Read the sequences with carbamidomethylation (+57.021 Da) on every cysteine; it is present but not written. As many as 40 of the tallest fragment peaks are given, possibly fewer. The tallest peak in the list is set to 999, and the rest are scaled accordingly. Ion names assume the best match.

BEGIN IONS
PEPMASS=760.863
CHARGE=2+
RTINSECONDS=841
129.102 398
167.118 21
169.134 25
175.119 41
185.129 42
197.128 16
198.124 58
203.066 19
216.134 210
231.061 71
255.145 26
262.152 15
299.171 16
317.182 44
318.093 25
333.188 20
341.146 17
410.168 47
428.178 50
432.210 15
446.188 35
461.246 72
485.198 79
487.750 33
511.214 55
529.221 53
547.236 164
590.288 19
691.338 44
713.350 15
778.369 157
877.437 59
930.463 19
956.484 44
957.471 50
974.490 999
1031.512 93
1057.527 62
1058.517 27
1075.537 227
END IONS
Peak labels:
y1	175.119
y2	262.152
y3	333.188
y4	461.246
y5	590.288
y6	691.338
y7	778.369
y8	877.437
y9	974.490
y9²⁺	487.750
y10	1075.537
b2	231.061
b3	318.093
b4	446.188
b5	547.236
y9-H2O	956.484
y9-NH3	957.471
y10-H2O	1057.527
y10-NH3	1058.517
b4-H2O	428.178
b5-H2O	529.221
a2	203.066
PV-CO internal	169.134
PV internal	197.128
SK-H2O internal	198.124
SK internal	216.134
SKT-H2O internal	299.171
SKT internal	317.182
DSKT internal	432.210
Match: DDSKTPVSTEQASR
Estimated probability: 99%
PTMs: none
Molecular formula: C60H101N19O27
Matched intensity: 77%
Bond coverage: 12 of 13
Order not shown by the fragments: none

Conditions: Experimental condition: run type: standard. Fragmentation used: HCD. The peptides are synthetic standards.